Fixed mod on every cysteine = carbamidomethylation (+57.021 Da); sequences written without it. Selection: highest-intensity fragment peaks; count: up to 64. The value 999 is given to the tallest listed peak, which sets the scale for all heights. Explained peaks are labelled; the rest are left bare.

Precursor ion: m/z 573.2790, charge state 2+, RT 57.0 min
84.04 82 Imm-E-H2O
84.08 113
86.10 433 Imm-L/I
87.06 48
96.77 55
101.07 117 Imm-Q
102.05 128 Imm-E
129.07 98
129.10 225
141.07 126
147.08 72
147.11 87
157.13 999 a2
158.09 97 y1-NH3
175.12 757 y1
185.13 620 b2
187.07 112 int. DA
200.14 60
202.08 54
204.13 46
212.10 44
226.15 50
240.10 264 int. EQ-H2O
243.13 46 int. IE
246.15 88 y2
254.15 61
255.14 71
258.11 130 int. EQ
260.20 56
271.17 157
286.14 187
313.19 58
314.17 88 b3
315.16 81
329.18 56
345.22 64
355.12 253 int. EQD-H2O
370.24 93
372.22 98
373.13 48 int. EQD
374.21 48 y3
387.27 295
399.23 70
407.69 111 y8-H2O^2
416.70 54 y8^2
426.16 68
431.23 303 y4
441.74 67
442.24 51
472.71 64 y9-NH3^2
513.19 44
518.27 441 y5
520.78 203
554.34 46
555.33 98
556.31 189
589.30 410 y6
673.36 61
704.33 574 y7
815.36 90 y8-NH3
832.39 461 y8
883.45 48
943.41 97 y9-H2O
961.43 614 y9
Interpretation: AIEQDASGQAR
Confidence: 0.99
PTMs: none
Precursor mass error: -3.3 ppm
Observed mass: 1144.543 Da
Order not fixed by the main ion series: A1-I2

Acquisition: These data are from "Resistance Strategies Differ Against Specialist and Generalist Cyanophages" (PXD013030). Experimental condition: organism: Synechococcus; treatment: cyanophage infection. The proteins had been digested by trypsin. The measurements used Q Exactive as the mass spectrometer and HCD for fragmentation.